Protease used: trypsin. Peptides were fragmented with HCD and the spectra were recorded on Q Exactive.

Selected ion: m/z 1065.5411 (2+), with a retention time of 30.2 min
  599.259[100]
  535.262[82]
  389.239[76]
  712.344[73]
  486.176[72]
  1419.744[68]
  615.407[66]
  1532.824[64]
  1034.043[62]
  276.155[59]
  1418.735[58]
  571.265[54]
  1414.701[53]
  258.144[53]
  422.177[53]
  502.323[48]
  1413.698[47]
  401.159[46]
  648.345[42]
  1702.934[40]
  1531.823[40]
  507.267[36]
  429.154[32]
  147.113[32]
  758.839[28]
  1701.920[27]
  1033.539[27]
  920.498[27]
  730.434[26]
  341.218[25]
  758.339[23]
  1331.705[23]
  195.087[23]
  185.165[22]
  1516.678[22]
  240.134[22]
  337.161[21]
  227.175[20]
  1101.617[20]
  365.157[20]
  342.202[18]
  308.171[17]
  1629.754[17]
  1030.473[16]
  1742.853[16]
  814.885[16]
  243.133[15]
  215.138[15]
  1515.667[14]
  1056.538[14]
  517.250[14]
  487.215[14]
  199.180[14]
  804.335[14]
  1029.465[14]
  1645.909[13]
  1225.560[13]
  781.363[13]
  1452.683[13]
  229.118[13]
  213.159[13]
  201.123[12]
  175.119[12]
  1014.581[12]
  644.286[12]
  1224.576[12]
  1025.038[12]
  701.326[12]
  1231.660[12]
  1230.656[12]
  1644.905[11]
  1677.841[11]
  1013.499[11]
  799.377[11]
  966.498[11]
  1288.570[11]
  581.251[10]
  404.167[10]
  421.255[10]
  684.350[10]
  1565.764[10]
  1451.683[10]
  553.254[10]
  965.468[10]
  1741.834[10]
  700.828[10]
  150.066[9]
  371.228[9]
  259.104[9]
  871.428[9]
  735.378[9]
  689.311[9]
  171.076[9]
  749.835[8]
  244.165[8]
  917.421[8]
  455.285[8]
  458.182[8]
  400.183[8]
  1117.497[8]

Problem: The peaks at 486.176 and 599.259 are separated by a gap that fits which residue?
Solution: The interval measures 113.083 and matches leucine or isoleucine (L/I), residue mass 113.084.

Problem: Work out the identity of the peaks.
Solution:
147.113,y1
195.087,internal-HG
199.180,internal-II-CO
201.123,internal-IS
215.138,internal-LE-CO
227.175,internal-II
229.118,internal-ID
243.133,internal-LE
258.144,y2-H2O
259.104,internal-SGN
276.155,y2
308.171,internal-HGI
342.202,internal-IDL
365.157,b4-CH4SO
371.228,y3-H2O
389.239,y3
400.183,internal-GNID
401.159,a4
421.255,internal-HGII
422.177,b5-CH4SO
429.154,b4
455.285,internal-IDLL
458.182,a5
486.176,b5
502.323,y4
535.262,b6-CH4SO
571.265,a6
581.251,b6-H2O
599.259,b6
615.407,y5
644.286,b13++
648.345,b7-CH4SO
684.350,a7
700.828,b14++
701.326,b14++ 13C
712.344,b7
730.434,y6
735.378,b8-CH4SO
758.339,b15++
758.839,b15++ 13C
781.363,b8-H2O
799.377,b8
814.885,b16++
871.428,b17++
965.468,b10-CH4SO
1014.581,y9
1029.465,b10
1030.473,b10 13C
1033.539,prec-CH4SO++
1034.043,prec-CH4SO++ 13C
1056.538,prec-H2O++
1101.617,y10
1230.656,y11
1231.660,y11 13C
1331.705,y12
1418.735,y13
1419.744,y13 13C
1451.683,b15-CH4SO
1452.683,b15-CH4SO 13C
1515.667,b15
1516.678,b15 13C
1531.823,y14
1532.824,y14 13C
1644.905,y15
1645.909,y15 13C
1677.841,b17-CH4SO
1701.920,y16
1702.934,y16 13C
1741.834,b17

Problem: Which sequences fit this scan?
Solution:
- GSM[Oxidation]HGIISTESGNIDLLLEK (confidence 0.99)

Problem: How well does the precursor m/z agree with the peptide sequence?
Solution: Calculation gives m/z 1065.5410, hence an error of +0.1 ppm.